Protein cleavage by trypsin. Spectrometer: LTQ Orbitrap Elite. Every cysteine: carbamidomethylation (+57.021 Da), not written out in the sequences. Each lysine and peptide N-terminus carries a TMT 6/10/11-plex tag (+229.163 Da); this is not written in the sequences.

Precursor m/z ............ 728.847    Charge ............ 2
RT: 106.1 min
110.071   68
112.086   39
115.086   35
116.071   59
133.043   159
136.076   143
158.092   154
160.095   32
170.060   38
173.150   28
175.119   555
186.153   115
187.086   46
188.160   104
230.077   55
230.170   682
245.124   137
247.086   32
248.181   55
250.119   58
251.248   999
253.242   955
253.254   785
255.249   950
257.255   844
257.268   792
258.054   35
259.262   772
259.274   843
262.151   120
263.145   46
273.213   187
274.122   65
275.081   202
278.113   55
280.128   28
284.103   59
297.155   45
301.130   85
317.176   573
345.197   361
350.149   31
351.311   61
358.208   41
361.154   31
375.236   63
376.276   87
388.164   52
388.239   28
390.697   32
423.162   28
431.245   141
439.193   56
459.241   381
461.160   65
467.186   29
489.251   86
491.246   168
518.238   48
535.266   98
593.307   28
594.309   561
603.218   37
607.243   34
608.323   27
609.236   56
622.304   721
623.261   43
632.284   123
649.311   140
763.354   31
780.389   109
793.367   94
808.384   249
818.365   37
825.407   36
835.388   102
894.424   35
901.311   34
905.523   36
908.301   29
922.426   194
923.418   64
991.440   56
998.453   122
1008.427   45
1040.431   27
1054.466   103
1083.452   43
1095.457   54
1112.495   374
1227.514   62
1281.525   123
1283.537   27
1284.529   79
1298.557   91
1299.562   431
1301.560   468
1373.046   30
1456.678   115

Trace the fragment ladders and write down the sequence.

Precursor: m/z 728.847; charge: 2+; neutral mass: 1455.679 Da.

Reading the y ions from the C-terminus, with water plus a proton (19.018) as the start:
y1 175.119: +156.101 = R
y2 262.151: +87.032 = S
y3 375.236: +113.085 = L/I
y4 535.266: +160.030 = C(+57.02)
y5 649.311: +114.045 = N
y6 835.388: +186.077 = W
y7 998.453: +163.065 = Y
y8 1112.495: +114.042 = N
Final y -> MH+: 344.19 = D with the terminal +229.16

The b ions, taken from the N-terminus, build up from a proton (1.007):
b1 345.197: +344.190 = D with the terminal +229.16
b2 459.241: +114.044 = N
b3 622.304: +163.063 = Y
b4 808.384: +186.080 = W
b5 922.426: +114.042 = N

The peptide DNYWNCLSR is the match, with a theoretical mass of 1455.677 Da. These steps cannot tell L from I.

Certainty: very high
Annotation: imm R-NH3 (112.086); imm C(cam) (133.043); imm Y (136.076); y(1)-NH3 (158.092); y(1) (175.119); whole tag (230.170); y(2)-NH3 (245.124); y(2) (262.151); b(1) (345.197); y(3)-NH3 (358.208); internal CLS (361.154); y(3) (375.236); internal NCL (388.164); a(2) (431.245); b(2) (459.241); internal WNC (461.160); y(4)-NH3 (518.238); y(4) (535.266); a(3) (594.309); b(3) (622.304); y(5)-NH3 (632.284); y(5) (649.311); a(4) (780.389); b(4) (808.384); y(6)-NH3 (818.365); y(6) (835.388); b(5) (922.426); y(7) (998.453); y(8) (1112.495); p (1456.678)